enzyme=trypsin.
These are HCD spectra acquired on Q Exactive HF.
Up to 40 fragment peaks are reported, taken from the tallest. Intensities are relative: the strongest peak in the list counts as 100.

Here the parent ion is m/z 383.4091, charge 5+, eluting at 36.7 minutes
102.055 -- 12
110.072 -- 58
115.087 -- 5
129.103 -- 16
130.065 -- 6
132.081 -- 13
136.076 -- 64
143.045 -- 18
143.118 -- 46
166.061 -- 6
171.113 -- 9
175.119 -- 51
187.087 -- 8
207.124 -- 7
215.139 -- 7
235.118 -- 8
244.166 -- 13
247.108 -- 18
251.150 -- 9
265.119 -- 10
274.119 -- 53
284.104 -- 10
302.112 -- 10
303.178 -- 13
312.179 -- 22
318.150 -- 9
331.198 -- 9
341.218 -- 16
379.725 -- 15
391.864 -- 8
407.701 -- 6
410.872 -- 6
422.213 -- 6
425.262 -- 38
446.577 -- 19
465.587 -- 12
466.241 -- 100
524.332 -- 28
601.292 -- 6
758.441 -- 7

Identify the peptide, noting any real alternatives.
* GLEYLHEKANPHVIHR - 99%

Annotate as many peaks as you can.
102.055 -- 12 immonium E
110.072 -- 58 immonium H
115.087 -- 5 ?
129.103 -- 16 ?
130.065 -- 6 ?
132.081 -- 13 ?
136.076 -- 64 immonium Y
143.045 -- 18 ?
143.118 -- 46 a2
166.061 -- 6 ?
171.113 -- 9 b2
175.119 -- 51 y1
187.087 -- 8 ?
207.124 -- 7 internal PH-28
215.139 -- 7 ?
235.118 -- 8 internal PH
244.166 -- 13 ?
247.108 -- 18 ?
251.150 -- 9 internal LH
265.119 -- 10 ?
274.119 -- 53 ?
284.104 -- 10 ?
302.112 -- 10 ?
303.178 -- 13 ?
312.179 -- 22 y2
318.150 -- 9 ?
331.198 -- 9 y5(2+)
341.218 -- 16 ?
379.725 -- 15 y6(2+)
391.864 -- 8 ?
407.701 -- 6 ?
410.872 -- 6 ?
422.213 -- 6 ?
425.262 -- 38 y3
446.577 -- 19 y11(3+)
465.587 -- 12 ?
466.241 -- 100 internal HEKA
524.332 -- 28 y4
601.292 -- 6 ?
758.441 -- 7 y6

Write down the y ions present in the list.
y1, y2, y3, y4, y5, y6 and y11.

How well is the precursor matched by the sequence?
Error +1.2 ppm vs. calculated m/z 383.4086.

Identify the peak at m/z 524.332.
The identity of the m/z 524.332 peak is y4: the last 4 residues (VIHR), charge 1+.

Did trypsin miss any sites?
Missed sites: 1, after K8.